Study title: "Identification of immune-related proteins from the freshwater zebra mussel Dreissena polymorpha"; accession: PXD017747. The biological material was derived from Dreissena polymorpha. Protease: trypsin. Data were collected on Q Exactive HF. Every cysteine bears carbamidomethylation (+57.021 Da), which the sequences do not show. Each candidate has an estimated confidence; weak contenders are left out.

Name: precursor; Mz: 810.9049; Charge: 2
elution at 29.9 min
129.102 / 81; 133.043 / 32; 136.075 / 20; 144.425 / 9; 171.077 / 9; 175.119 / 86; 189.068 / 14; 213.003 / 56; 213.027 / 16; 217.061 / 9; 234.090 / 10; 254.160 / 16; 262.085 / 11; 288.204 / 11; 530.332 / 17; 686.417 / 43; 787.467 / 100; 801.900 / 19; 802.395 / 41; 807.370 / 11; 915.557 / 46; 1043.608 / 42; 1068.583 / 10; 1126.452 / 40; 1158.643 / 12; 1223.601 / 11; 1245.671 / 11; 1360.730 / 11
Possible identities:
  CTNSDQKTGVEIIR (99%)
Modifications: only the fixed ones; Molecular formula: C65H113N21O25S; Mass error: +0.9 ppm; Matched intensity: 61%; Bonds covered: 10 of 13; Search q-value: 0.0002; Protein: Heat shock protein 60 (DPMN_062056, A0A9D4HIY9); Organism: Dreissena polymorpha; Neutral mass: 1619.795 Da; Stretches of unproven order: C1-T2, G9-V10, E11-I12
Interpreted peaks:
a1+: 133.043
y1+: 175.119
a2+: 234.090
b2+: 262.085
y2+: 288.204
y4+: 530.332
y6+: 686.417
y7+: 787.467
p-H2O++: 801.900
p-NH3++: 802.395
y8+: 915.557
y9+: 1043.608
y10+: 1158.643
y11+: 1245.671